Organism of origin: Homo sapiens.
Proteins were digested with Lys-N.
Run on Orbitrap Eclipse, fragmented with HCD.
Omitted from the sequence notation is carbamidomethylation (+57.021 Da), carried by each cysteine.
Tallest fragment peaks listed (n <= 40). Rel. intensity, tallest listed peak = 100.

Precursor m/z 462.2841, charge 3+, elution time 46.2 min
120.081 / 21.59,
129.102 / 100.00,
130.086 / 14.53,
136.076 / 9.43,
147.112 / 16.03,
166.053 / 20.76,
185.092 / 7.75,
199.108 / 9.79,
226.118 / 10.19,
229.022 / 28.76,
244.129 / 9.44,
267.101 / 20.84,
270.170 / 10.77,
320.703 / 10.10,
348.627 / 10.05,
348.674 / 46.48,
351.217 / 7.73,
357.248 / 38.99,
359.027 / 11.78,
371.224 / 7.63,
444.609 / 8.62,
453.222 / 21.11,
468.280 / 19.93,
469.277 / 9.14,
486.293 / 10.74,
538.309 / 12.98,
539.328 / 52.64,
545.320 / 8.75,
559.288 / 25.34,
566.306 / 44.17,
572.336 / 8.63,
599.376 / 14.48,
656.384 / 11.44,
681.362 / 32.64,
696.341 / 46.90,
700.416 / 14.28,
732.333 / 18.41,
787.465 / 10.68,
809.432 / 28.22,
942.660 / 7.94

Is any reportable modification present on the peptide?
No, none.

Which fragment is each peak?
y_1 +K = 147.112 | y_3 +PL = 357.248 | y_4 +E = 486.293 | y_5 +I = 599.376 | y_6 +T = 700.416 | y_7 +S = 787.465 | y_10^2 +KDL = 572.336 | y_1-H2O = 129.102 | y_1-NH3 = 130.086 | b_4-NH3 = 468.280

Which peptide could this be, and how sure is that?
* KIKDLSTIEPLK (85%)
* KLKDISTLEPLK (10%)
Mass alone cannot separate the I and L versions.

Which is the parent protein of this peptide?
Acidic leucine-rich nuclear phosphoprotein 32 family member A (ANP32A, P39687), residues 99 to 110; number of other genes with the same peptide: 3.

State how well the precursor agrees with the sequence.
The expected m/z is 462.2852, making the error -2.3 ppm.

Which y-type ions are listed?
y1, y3, y4, y5, y6, y7 and y10.